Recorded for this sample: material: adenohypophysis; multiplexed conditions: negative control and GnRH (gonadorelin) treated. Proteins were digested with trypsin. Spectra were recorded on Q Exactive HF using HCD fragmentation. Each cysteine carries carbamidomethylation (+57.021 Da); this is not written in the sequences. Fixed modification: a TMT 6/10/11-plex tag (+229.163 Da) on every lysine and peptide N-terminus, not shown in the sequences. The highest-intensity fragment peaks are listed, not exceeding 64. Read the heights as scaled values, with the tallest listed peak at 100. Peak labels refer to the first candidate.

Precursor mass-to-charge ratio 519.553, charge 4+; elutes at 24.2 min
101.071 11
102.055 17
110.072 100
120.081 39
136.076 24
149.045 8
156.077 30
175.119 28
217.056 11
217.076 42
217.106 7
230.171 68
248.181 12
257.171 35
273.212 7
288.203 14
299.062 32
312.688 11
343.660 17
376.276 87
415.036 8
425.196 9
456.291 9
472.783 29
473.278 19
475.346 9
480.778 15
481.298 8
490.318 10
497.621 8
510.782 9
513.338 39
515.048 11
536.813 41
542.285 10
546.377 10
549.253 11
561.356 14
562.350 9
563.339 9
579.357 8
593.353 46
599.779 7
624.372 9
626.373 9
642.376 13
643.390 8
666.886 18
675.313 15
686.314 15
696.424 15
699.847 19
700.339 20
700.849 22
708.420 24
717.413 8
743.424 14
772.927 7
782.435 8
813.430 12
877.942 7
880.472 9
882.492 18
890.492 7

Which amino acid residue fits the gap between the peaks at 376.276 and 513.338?
The match is histidine (H): gap 137.062, residue mass 137.059.

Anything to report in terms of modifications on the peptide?
The answer is no.

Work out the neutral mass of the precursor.
Result 2074.183 Da; calc: (m/z − 1.00728) × 4.

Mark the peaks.
376.28 is y1+ +K, 513.34 is y2+ +H, 257.17 is y2++, 642.38 is y3+ +E, 743.42 is y4+ +T, 890.49 is y5+ +F, 472.78 is b4++, 536.81 is b5++ +Q, 593.35 is b6++ +L, 666.89 is b7++ +F, 717.41 is b8++ +T, 624.37 is y3-H2O+, 312.69 is y3-H2O++, 772.93 is b9-H2O++, 515.05 is prec-H2O++++, 101.07 is immonium Q, 102.06 is immonium E, 110.07 is immonium H, 120.08 is immonium F, 230.17 is intact tag

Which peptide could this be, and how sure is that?
NKQDQLFTEHK
Confidence: 0.99
Competing matches: none

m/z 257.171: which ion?
m/z 257.171 is due to y2++, that is, the last 2 residues (HK), charge 2+.

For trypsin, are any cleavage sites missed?
The chain stayed uncut after K2, which makes 1.

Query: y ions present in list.
y1, y2, y3, y4 and y5.

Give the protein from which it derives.
GATOR2 complex protein WDR24 (Wdr24, A0A8I6AND7), residues 110 to 120.